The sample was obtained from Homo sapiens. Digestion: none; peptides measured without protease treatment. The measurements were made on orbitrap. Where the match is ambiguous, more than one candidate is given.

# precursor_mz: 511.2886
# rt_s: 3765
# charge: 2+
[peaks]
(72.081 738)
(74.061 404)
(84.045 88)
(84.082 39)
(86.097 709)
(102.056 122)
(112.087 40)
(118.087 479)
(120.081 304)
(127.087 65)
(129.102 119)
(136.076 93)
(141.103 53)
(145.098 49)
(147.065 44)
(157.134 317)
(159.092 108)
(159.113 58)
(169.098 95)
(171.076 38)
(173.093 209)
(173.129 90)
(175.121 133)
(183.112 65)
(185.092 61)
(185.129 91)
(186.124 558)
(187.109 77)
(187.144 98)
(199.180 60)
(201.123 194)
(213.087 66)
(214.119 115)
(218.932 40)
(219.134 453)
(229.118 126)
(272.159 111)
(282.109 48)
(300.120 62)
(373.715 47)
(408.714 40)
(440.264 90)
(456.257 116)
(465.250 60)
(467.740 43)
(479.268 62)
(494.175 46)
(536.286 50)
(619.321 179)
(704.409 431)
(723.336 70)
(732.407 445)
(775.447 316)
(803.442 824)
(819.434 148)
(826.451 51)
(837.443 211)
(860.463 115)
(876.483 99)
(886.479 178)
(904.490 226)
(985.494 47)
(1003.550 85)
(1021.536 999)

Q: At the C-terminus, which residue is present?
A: Valine [V].

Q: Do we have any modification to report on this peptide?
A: No, none to report.

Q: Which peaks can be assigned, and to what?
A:
118.087	y_1
219.134	y_2
837.443	y_7
185.129	b_2
456.257	b_4
619.321	b_5
732.407	b_6
803.442	b_7
904.490	b_8
201.123	y_2-H2O
704.409	y_6-H2O
819.434	y_7-H2O
886.479	b_8-H2O
157.134	a_2
272.159	a_3
775.447	a_7
145.098	internal-AT-CO
173.093	internal-AT
229.118	internal-ID
72.081	immonium V
74.061	immonium T
86.097	immonium L/I
112.087	immonium R-NH3
136.076	immonium Y

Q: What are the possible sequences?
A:
* AIDRYLATV | 99%

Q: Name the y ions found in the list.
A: y1, y2 and y7.

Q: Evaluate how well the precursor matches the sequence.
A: Taking 511.2875 as the calculated m/z, the error equals +2.2 ppm.

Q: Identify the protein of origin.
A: Melanin-concentrating hormone receptor 1 (MCHR1, Q99705), residues 138 to 146.

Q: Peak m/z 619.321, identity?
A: For m/z 619.321, the assignment is b_5: the first 5 residues (AIDRY), charge 1+.